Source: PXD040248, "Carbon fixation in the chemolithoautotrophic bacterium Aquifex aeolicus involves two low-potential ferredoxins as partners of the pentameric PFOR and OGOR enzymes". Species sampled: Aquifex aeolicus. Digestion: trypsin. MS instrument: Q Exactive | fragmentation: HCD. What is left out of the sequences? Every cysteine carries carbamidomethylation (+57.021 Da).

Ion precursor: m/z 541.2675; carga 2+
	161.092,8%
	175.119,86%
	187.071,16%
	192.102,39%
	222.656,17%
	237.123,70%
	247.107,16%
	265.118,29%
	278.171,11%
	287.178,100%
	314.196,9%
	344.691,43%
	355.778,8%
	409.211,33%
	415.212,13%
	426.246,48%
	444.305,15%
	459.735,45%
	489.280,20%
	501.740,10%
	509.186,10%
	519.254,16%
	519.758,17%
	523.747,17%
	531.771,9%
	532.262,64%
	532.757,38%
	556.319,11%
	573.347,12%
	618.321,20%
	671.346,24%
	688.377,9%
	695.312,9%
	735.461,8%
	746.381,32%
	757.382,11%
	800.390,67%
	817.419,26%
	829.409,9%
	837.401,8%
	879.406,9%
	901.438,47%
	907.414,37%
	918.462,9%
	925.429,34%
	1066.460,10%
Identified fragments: 175.119 [y1] | 444.305 [y3] | 573.347 [y4] | 287.178 [y4²⁺] | 688.377 [y5] | 344.691 [y5²⁺] | 817.419 [y6] | 409.211 [y6²⁺] | 918.462 [y7] | 459.735 [y7²⁺] | 265.118 [b2] | 509.186 [b4] | 907.414 [b7] | 314.196 [y2-NH3] | 556.319 [y4-NH3] | 278.171 [y4-H2O²⁺] | 671.346 [y5-NH3] | 800.390 [y6-NH3] | 901.438 [y7-NH3] | 247.107 [b2-H2O] | 237.123 [a2] | 532.262 [precursor-H2O²⁺] | 532.757 [precursor-NH3²⁺]
Likeliest peptide: YTEDEIRR
Match confidence: secure, 99%
Modifications: none; Chemical formula: C45H72N14O17; Monoisotopic mass: 1080.5200 Da; Precursor error: +0.4 ppm; Matched intensity: 68%; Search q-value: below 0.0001; Protein: 3-isopropylmalate dehydrogenase (leuB, O66607); Species: Aquifex aeolicus; Order not fixed by the main ion series: I6-R7